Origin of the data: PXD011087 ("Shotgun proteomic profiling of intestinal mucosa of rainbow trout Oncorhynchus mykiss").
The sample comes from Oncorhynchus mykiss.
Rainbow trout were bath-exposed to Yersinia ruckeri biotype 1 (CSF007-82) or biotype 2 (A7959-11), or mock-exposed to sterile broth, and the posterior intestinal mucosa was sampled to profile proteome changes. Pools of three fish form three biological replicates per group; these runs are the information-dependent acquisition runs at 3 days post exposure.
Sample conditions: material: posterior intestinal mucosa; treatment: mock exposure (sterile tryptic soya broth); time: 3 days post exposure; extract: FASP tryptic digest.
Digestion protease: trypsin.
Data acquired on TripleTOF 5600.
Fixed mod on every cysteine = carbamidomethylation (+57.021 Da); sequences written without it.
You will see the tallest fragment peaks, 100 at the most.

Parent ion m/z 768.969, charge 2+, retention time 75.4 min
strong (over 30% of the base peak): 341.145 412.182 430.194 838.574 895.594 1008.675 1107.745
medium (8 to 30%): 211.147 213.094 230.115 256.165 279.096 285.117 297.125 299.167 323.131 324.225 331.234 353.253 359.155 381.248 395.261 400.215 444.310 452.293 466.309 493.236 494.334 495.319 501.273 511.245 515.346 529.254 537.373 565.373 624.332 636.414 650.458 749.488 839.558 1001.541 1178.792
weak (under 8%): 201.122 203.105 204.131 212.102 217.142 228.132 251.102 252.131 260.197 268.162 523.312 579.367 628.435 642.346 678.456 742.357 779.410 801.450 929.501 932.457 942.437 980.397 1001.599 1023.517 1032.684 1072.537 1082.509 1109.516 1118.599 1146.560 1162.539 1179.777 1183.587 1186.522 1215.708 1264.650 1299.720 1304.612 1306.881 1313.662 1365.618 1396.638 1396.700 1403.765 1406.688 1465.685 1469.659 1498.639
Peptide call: ETQAVLGPLIAIALK
Probability correct: 99%
Formula: C71H125N17O20
Calculated mass: 1535.9287 Da
Share of listed intensity explained: 58%
Bonds covered: 10 of 14
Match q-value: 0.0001
Stretches of unproven order: E1-Q3, P8-L9, L14-K15
Annotated peaks: 203.105 [a2] | 256.165 [int. AIA] | 260.197 [y2] | 324.225 [int. PLI] | 331.234 [y3] | 341.145 [b3-H2O] | 359.155 [b3] | 381.248 [int. LGPL] | 395.261 [int. PLIA] | 400.215 [int. TQAV] | 412.182 [b4-H2O] | 430.194 [b4] | 444.310 [y4] | 511.245 [b5-H2O] | 515.346 [y5] | 529.254 [b5] | 624.332 [b6-H2O] | 628.435 [y6] | 642.346 [b6] | 838.574 [y8] | 895.594 [y9] | 1008.675 [y10] | 1107.745 [y11] | 1178.792 [y12]